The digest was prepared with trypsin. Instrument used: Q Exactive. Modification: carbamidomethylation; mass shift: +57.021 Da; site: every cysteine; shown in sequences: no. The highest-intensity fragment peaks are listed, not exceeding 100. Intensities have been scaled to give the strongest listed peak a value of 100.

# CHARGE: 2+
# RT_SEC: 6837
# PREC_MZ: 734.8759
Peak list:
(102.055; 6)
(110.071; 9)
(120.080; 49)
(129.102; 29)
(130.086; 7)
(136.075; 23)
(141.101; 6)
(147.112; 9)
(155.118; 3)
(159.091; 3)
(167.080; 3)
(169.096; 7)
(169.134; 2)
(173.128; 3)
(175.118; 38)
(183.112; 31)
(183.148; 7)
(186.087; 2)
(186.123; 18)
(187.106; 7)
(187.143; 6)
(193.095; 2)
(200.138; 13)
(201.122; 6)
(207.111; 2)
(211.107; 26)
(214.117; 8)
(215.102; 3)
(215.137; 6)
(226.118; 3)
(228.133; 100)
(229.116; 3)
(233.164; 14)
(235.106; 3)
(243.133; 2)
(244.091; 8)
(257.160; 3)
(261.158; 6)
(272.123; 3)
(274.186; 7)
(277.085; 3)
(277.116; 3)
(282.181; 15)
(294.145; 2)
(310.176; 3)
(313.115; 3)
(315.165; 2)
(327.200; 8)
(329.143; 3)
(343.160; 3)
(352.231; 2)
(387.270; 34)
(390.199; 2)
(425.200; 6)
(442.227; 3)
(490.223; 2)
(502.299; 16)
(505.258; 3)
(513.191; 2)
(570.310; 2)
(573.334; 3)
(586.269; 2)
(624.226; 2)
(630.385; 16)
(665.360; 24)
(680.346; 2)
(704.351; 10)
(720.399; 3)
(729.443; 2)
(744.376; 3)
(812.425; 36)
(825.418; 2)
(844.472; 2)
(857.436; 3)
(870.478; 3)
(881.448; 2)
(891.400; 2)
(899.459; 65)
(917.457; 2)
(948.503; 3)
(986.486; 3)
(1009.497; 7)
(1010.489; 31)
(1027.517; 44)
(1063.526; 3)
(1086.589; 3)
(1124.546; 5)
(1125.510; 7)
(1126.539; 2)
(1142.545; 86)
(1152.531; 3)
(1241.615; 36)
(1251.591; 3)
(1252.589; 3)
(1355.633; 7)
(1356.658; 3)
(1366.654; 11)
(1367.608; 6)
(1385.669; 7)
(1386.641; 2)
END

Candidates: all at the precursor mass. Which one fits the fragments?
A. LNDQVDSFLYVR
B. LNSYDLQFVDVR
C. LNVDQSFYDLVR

C fits best. Looking at matched b and y ions, we get 7 for A, 6 for B and 13 for C.

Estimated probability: 99%
What each peak is: imm(F) (120.080), imm(Y) (136.075), y1 (175.118), int. NV-CO (186.123), int. VD-CO (187.106), a2 (200.138), int. DL-CO (201.122), int. SF-CO (207.111), b2-NH3 (211.107), int. NV (214.117), int. VD (215.102), b2 (228.133), int. DL (229.116), int. SF (235.106), int. DQ (244.091), y2-NH3 (257.160), y2 (274.186), b3-NH3 (310.176), b3 (327.200), int. NVD (329.143), int. VDQ (343.160), y3 (387.270), b4-NH3 (425.200), b4 (442.227), y4 (502.299), y8-H2O++ (505.258), y5 (665.360), y6 (812.425), y7-H2O (881.448), y7 (899.459), y8-H2O (1009.497), y8-NH3 (1010.489), y8 (1027.517), y9-H2O (1124.546), y9-NH3 (1125.510), y9 (1142.545), y10 (1241.615)